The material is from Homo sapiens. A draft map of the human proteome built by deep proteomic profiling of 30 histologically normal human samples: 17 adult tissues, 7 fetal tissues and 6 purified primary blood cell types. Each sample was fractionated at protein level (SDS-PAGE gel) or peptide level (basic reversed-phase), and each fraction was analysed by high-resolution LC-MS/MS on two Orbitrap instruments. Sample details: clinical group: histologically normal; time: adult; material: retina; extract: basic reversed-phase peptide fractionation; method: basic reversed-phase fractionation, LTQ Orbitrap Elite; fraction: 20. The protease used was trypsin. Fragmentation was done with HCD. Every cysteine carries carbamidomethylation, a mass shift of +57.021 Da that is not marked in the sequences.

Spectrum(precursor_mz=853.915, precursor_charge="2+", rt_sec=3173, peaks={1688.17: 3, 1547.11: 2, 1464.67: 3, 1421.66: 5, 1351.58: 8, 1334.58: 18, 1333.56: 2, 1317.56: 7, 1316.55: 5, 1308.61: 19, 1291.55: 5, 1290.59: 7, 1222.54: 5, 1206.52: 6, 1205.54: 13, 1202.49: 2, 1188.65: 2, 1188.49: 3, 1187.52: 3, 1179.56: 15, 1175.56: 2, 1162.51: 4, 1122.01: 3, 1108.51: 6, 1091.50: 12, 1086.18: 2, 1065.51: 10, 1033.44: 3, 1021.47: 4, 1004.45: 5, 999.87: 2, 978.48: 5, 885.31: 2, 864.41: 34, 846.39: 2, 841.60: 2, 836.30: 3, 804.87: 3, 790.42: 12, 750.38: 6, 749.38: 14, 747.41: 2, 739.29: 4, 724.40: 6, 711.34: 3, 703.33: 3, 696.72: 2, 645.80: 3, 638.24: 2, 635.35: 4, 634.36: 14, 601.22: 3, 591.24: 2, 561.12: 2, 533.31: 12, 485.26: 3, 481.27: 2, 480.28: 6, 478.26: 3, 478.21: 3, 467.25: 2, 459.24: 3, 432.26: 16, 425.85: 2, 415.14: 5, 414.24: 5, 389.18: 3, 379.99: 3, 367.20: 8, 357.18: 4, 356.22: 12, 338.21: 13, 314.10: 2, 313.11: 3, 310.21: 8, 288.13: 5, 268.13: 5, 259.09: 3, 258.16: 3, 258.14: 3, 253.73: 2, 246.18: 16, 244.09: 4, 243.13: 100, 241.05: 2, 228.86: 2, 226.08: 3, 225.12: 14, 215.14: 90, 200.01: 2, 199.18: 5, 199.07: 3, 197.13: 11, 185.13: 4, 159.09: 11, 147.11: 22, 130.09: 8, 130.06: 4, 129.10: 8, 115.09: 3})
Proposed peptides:
1. ELIENSR[Deamidated]DDTTWVK, secure, 99%
Mods: citrullination on R7 | Calculated monoisotopic mass: 1705.8159 Da | Explained intensity: 59% | Backbone bonds with an ion: 10 of 13 | Protein's organism: Homo sapiens | Observed mass: 1705.815 Da
Peak identities:
  129.10 y1-H2O+
  130.09 y1-NH3+
  147.11 y1+
  159.09 W immonium
  215.14 a2+
  225.12 b2-H2O+
  226.08 int(EN-H2O)
  243.13 b2+
  244.09 int(EN)
  246.18 y2+
  288.13 int(TW)
  338.21 b3-H2O+
  356.22 b3+
  357.18 int(IEN)
  389.18 int(TTW)
  432.26 y3+
  467.25 b4-H2O+
  485.26 b4+
  533.31 y4+
  634.36 y5+
  749.38 y6+
  846.39 y7-H2O+
  864.41 y7+
  1091.50 y9-NH3+
  1205.54 y10-NH3+
  1334.58 y11-NH3+